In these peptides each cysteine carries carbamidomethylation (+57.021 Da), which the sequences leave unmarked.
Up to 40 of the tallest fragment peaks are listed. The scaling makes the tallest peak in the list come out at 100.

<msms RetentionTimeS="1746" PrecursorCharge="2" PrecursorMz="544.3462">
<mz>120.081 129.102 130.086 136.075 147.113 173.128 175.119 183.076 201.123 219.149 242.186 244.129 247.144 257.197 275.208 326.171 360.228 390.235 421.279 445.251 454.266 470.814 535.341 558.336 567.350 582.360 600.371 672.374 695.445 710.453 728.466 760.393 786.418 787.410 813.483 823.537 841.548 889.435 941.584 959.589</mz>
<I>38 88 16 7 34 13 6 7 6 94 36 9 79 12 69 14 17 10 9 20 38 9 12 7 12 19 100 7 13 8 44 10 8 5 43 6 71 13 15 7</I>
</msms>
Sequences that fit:
1. FVIKPIDKK (0.99)
Theoretical neutral mass: 1086.6801 Da
Precursor mass error: -2.1 ppm
Cleavages seen: 7 of 8
Measured neutral mass: 1086.678 Da
Peak assignments: 120.081 is F immonium, 129.102 is y1-H2O, 130.086 is y1-NH3, 147.113 is y1, 219.149 is a2, 242.186 is internal IK, 244.129 is internal DK, 247.144 is b2, 257.197 is y2-H2O, 275.208 is y2, 326.171 is internal PID, 360.228 is b3, 390.235 is y3, 421.279 is y7 2+, 454.266 is internal KPID, 470.814 is y8 2+, 535.341 is p-H2O 2+, 582.360 is y5-H2O, 600.371 is y5, 710.453 is y6-H2O, 728.466 is y6, 813.483 is b7, 823.537 is y7-H2O, 841.548 is y7, 941.584 is b8

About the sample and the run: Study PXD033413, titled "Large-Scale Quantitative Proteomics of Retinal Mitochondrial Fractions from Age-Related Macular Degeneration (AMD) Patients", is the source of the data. Sample from Homo sapiens. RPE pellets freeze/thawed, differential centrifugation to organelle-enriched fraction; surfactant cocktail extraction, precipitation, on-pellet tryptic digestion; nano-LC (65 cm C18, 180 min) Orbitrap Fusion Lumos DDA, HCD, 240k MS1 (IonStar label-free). Recorded for this sample: material: retinal pigment epithelium, organelle-enriched fraction; clinical group: no AMD (Minnesota Grading System stage 1). Cleaved with trypsin. The instrument in this experiment was Orbitrap Fusion Lumos.